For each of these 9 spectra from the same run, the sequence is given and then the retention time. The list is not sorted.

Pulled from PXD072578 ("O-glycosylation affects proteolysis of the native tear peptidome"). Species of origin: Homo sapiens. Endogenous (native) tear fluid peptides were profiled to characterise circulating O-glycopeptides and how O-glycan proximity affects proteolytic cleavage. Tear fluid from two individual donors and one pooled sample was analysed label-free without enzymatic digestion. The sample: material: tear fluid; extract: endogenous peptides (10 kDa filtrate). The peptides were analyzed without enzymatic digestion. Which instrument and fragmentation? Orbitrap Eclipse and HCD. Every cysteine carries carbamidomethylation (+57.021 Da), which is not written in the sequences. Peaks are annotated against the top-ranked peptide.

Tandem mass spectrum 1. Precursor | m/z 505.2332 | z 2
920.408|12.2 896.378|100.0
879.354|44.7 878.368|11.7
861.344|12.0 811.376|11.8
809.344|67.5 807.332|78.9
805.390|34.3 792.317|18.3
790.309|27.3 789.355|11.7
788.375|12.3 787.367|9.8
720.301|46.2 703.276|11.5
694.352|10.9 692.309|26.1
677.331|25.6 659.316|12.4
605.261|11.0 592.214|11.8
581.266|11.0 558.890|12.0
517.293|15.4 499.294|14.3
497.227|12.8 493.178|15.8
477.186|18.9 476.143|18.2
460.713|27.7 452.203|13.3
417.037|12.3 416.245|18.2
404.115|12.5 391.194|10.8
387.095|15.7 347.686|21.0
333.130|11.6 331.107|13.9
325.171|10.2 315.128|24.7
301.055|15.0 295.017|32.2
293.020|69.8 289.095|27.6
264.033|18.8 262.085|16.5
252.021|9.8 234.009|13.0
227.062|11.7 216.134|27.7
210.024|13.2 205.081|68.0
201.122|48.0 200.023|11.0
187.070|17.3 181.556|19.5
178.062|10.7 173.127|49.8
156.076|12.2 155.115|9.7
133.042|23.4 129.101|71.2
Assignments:
mz,ion
205.081,y2
493.178,y4
809.344,y7
896.378,y8
201.122,b2
416.245,b4
517.293,b5
677.331,b6
805.390,b7
920.408,b8
460.713,b8++
187.070,y2-H2O
315.128,y3-H2O
476.143,y4-NH3
792.317,y7-NH3
878.368,y8-H2O
879.354,y8-NH3
499.294,b5-H2O
659.316,b6-H2O
787.367,b7-H2O
788.375,b7-NH3
452.203,b8-NH3++
173.127,a2
216.134,SK internal
262.085,TC internal
289.095,CQ internal
133.042,immonium C(cam)
Shortlist:
1) LSKSTCQDA 0.99
RT (min): 15.7

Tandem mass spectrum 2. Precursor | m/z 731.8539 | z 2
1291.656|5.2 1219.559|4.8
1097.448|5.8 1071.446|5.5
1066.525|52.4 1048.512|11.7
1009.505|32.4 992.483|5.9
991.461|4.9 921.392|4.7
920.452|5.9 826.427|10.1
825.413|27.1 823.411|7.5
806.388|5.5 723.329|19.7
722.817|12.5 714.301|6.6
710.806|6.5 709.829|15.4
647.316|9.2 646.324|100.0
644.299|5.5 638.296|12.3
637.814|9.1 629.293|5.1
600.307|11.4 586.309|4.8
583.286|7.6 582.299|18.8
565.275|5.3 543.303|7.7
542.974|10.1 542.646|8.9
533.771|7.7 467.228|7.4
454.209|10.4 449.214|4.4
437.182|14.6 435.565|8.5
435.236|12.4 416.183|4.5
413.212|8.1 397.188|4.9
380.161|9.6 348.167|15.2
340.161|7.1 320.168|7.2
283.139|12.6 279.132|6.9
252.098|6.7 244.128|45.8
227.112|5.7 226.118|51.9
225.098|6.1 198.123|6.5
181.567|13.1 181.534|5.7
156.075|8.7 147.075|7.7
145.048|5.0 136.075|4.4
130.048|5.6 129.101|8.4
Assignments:
mz,ion
147.075,y1
244.128,y2
600.307,y6
825.413,y8
413.212,y8++
1009.505,y10
1066.525,y11
533.771,y11++
1291.656,y13
646.324,y13++
397.188,b4
454.209,b5
638.296,b7
1219.559,b13
130.048,y1-NH3
226.118,y2-H2O
583.286,y6-NH3
992.483,y10-NH3
1048.512,y11-H2O
637.814,y13-NH3++
252.098,b3-NH3
380.161,b4-NH3
437.182,b5-NH3
723.329,p-NH3++
283.139,PQG internal
340.161,NPQ internal
467.228,PQGPS internal
582.299,PQGGNK internal
Shortlist:
1) GNPQGPSPQGGNKPQ 0.99
RT (min): 19.9

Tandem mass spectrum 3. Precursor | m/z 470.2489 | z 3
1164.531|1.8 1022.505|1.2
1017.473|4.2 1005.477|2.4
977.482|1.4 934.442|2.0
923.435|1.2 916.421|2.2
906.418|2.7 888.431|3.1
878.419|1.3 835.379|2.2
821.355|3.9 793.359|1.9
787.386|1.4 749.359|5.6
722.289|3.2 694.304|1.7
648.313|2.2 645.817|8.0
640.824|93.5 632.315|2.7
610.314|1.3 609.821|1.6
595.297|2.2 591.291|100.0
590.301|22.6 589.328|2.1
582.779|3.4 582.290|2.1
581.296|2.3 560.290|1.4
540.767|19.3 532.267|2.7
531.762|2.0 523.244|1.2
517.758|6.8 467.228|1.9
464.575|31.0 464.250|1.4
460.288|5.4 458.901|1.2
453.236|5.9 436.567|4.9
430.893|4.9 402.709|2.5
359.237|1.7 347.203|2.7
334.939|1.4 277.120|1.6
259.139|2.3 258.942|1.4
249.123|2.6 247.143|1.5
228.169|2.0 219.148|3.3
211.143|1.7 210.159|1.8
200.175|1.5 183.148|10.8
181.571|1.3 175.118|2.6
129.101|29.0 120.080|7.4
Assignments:
mz,ion
347.203,y3
460.288,y4
589.328,y5
749.359,y6
453.236,y7++
517.758,y8++
591.291,y9++
640.824,y10++
228.169,b2
259.139,y2-NH3
888.431,y7-NH3
1017.473,y8-NH3
1164.531,y9-NH3
582.290,y9-H2O++
582.779,y9-NH3++
632.315,y10-NH3++
210.159,b2-H2O
211.143,b2-NH3
200.175,a2
464.250,p-H2O+++
464.575,p-NH3+++
219.148,VF-CO internal
247.143,VF internal
249.123,FE-CO internal
277.120,FE internal
120.080,immonium F
Shortlist:
1) KVFERCELART 0.99
RT (min): 27.5

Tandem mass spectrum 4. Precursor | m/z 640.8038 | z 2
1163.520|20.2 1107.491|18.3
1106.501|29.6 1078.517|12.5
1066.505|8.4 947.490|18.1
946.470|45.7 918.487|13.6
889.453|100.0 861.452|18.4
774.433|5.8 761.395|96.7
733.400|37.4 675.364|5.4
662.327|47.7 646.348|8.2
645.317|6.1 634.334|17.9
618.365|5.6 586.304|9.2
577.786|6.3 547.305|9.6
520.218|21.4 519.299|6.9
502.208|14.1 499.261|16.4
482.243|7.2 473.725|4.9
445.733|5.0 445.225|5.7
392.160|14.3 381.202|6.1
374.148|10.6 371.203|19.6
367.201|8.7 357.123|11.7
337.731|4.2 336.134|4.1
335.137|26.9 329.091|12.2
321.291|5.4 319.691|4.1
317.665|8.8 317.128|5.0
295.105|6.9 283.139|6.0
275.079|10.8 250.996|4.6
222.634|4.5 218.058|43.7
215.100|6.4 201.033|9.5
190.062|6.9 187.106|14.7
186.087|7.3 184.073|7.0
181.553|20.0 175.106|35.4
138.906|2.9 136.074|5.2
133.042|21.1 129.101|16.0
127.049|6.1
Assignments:
mz,ion
175.106,y2
335.137,y3
392.160,y4
520.218,y5
1066.505,y9
215.100,b2
371.203,b3
499.261,b4
662.327,b5
761.395,b6
381.202,b6++
889.453,b7
445.225,b7++
946.470,b8
1106.501,b9
1163.520,b10
317.128,y3-H2O
374.148,y4-H2O
482.243,b4-NH3
187.106,a2
733.400,a6
861.452,a7
186.087,QG internal
190.062,GC-CO internal
218.058,GC internal
275.079,GCG internal
133.042,immonium C(cam)
136.074,immonium Y
Shortlist:
1) DVRQYVQGCGV 0.99
RT (min): 46.8

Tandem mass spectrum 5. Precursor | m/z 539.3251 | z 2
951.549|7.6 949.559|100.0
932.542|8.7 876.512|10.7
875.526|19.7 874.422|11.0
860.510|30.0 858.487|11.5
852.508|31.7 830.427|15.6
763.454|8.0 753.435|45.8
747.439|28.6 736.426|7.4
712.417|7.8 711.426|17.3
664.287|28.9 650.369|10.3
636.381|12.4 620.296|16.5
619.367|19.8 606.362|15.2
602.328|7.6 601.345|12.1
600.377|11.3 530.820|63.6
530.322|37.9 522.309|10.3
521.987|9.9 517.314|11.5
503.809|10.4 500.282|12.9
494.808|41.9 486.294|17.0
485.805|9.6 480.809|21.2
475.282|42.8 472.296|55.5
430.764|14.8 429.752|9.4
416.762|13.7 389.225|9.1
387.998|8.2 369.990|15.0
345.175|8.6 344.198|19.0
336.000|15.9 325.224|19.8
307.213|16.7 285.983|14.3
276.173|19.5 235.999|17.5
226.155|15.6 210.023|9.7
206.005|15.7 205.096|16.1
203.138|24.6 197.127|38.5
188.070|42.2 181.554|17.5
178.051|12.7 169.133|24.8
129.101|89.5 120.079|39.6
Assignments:
mz,ion
203.138,y2
606.362,y5
753.435,y6
852.508,y7
949.559,y8
475.282,y8++
226.155,b2
325.224,b3
472.296,b4
600.377,b5
875.526,b7
494.808,b8++
932.542,y8-NH3
307.213,b3-H2O
858.487,b7-NH3
429.752,b7-NH3++
485.805,b8-H2O++
486.294,b8-NH3++
530.322,p-H2O++
530.820,p-NH3++
276.173,FK internal
344.198,PVF internal
517.314,KFQL internal
522.309,VFKF internal
619.367,PVFKF internal
120.079,immonium F
Shortlist:
1) KPVFKFQLA 0.99
RT (min): 48.3

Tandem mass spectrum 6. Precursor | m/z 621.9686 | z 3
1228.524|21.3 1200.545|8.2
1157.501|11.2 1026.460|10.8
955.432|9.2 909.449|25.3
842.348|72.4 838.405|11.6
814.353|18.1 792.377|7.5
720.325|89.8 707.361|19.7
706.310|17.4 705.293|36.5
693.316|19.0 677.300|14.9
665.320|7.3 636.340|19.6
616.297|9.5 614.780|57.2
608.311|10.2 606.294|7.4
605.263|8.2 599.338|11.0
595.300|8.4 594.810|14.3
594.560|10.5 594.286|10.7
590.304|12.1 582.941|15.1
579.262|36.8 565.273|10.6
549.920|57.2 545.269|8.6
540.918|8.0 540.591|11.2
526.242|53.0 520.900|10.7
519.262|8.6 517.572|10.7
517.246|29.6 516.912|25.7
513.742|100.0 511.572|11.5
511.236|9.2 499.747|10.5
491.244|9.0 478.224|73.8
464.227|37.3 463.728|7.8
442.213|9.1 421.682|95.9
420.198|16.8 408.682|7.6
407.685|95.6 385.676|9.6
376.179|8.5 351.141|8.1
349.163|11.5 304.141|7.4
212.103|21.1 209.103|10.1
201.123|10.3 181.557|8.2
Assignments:
mz,ion
636.340,y6
838.405,y8
909.449,y9
545.269,b5
705.293,b6
842.348,b7
421.682,b7++
955.432,b8
478.224,b8++
1026.460,b9
513.742,b9++
1157.501,b10
579.262,b10++
1228.524,b11
614.780,b11++
720.325,b13++
677.300,a6
814.353,a7
1200.545,a11
616.297,p-NH3+++
209.103,HA internal
212.103,PN internal
420.198,APNH internal
519.262,PNHAV internal
Shortlist:
1) TEARSCHLAMAPNHAVV 0.99
RT (min): 33.0

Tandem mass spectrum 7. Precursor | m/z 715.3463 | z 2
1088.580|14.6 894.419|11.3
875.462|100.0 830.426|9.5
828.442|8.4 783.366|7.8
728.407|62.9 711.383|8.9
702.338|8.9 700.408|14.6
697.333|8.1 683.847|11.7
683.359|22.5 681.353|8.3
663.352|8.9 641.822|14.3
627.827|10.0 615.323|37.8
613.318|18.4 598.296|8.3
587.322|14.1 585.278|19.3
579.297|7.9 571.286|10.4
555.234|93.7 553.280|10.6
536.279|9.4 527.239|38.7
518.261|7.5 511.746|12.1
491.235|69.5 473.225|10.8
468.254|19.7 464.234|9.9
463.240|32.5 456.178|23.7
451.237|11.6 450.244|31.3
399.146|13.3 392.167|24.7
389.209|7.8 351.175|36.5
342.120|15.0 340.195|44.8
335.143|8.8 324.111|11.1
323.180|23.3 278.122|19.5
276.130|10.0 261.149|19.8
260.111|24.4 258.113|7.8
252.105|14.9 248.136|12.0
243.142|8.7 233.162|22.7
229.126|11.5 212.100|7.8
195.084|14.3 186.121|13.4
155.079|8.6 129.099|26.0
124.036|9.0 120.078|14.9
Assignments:
mz,ion
261.149,y2
536.279,y4
875.462,y8
1088.580,y11
613.318,y12++
342.120,b3
399.146,b4
555.234,b6
894.419,b10
511.746,b11++
585.278,b12++
641.822,b13++
518.261,y4-H2O
324.111,b3-H2O
392.167,b5-CH4SO
491.235,b6-CH4SO
830.426,b10-CH4SO
527.239,a6
351.175,HGGV internal
468.254,PGGKQ internal
615.323,PGGKQF internal
120.078,immonium F
Shortlist:
1) GM(+15.99)HGGVPGGKQFIE 0.99
RT (min): 32.5

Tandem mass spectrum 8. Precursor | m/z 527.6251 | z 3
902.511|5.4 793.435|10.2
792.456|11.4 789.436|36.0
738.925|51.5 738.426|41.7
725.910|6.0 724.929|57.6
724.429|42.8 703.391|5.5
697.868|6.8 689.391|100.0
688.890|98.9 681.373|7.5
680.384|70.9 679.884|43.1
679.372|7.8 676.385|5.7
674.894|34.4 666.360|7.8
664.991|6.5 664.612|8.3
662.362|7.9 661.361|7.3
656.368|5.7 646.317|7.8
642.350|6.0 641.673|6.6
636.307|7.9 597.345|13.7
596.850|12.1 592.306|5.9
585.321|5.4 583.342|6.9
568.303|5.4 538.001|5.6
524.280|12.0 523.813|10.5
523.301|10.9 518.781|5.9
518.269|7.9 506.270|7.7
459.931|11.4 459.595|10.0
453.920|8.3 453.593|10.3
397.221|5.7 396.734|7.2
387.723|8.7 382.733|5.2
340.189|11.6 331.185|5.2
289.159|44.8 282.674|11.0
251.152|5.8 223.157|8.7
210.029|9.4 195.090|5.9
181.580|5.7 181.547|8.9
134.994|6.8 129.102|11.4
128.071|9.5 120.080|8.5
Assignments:
mz,ion
789.436,y7
902.511,y8
195.090,b2
679.372,b6
340.189,b6++
792.456,b7
396.734,b7++
596.850,b10++
688.890,b12++
738.426,b13++
518.269,y5-H2O
661.361,b6-H2O
331.185,b6-H2O++
387.723,b7-H2O++
679.884,b12-H2O++
680.384,b12-NH3++
585.321,PRFPS internal
120.080,immonium F
689.391,b12++ 13C
738.925,b13++ 13C
Shortlist:
1) GHRQLSLPRFPSVS 0.99
RT (min): 48.6

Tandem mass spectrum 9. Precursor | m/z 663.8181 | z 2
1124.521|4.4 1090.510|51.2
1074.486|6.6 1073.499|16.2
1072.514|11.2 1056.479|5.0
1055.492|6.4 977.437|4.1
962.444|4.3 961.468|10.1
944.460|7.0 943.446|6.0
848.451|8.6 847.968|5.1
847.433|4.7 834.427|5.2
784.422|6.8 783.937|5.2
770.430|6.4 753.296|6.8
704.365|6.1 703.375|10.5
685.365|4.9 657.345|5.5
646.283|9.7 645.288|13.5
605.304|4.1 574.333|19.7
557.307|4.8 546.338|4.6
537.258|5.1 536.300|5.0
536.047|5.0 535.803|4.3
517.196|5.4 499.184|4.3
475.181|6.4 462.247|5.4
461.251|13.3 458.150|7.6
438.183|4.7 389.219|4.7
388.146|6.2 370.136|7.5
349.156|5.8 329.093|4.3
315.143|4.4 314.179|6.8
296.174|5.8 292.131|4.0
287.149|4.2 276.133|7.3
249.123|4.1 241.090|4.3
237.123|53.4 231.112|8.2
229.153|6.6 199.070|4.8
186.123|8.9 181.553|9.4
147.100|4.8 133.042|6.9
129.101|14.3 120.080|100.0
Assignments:
mz,ion
237.123,y2
753.296,y7
186.123,b2
314.179,b3
461.251,b4
574.333,b5
703.375,b6
961.468,b9
1090.510,b10
296.174,b3-H2O
557.307,b5-NH3
685.365,b6-H2O
546.338,a5
276.133,QF internal
388.146,ENGS internal
389.219,QFI internal
120.080,immonium F
Shortlist:
1) GKQFIENGSEFA 0.99
RT (min): 43.5